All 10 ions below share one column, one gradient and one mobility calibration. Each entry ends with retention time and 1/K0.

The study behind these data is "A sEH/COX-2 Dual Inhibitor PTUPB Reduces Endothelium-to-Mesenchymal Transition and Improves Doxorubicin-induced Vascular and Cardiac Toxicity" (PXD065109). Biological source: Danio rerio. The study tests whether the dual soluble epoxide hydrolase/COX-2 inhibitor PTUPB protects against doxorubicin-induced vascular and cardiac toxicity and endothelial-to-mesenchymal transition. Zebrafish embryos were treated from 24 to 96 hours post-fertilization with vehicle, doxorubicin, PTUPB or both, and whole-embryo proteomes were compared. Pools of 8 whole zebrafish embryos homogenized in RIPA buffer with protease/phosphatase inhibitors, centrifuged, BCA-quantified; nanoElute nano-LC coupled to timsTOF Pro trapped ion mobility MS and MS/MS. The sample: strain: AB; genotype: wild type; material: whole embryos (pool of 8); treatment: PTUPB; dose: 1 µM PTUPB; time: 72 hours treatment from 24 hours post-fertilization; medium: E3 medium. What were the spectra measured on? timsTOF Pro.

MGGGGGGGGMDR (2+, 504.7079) RT 16.6 min; 1/K0 = 0.778
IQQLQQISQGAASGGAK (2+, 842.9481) RT 43.8 min; 1/K0 = 1.017
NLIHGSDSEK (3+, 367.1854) RT 19.1 min; 1/K0 = 0.718
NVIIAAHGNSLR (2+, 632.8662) RT 27.9 min; 1/K0 = 0.954
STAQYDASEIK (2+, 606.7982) RT 24.2 min; 1/K0 = 0.866
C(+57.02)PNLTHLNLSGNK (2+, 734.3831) RT 56.7 min; 1/K0 = 0.973
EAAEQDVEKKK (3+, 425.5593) RT 15.6 min; 1/K0 = 0.683
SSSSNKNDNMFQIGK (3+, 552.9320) RT 29.6 min; 1/K0 = 0.749
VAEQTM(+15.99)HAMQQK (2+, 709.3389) RT 18.0 min; 1/K0 = 0.967
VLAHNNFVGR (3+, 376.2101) RT 25.1 min; 1/K0 = 0.706